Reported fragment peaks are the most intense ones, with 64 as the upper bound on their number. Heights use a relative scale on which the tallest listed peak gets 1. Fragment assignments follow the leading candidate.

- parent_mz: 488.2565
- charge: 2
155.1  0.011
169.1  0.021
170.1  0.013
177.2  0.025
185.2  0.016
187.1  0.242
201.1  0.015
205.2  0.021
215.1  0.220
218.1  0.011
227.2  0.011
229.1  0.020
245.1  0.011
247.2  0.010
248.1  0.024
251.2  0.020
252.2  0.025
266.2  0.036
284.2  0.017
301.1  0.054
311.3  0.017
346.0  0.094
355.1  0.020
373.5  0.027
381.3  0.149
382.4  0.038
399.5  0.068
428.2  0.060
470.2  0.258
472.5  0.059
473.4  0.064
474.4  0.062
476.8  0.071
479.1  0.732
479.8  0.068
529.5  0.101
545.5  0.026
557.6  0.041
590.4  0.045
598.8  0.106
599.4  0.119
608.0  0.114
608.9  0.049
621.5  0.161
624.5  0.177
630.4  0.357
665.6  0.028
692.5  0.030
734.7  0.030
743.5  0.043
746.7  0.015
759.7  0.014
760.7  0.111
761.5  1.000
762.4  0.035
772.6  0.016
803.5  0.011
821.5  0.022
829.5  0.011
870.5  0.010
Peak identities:
- a2, 187.1
- b2, 215.1
- b3, 346.0
- y7²⁺, 381.3
- p-H2O²⁺, 479.1
- y5, 529.5
- y6, 630.4
- y7-H2O, 743.5
- y7, 761.5
- y7 isotope, 762.4
- b8, 821.5
Proposed peptide: DVMTFGGLK[+8.0142] [0.98]
PTMs: a heavy SILAC label on K9 | Elemental formula: C37[13C]6H70N8[15N]2O13S | Calculated monoisotopic mass: 974.4987 Da | Error: -0.2 ppm | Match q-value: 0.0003 | Organism: Staphylococcus aureus

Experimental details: The origin of the sample is Staphylococcus aureus subsp. aureus str. Newman. The enzyme used for digestion was trypsin. Fragment tolerance: 0.5 m/z.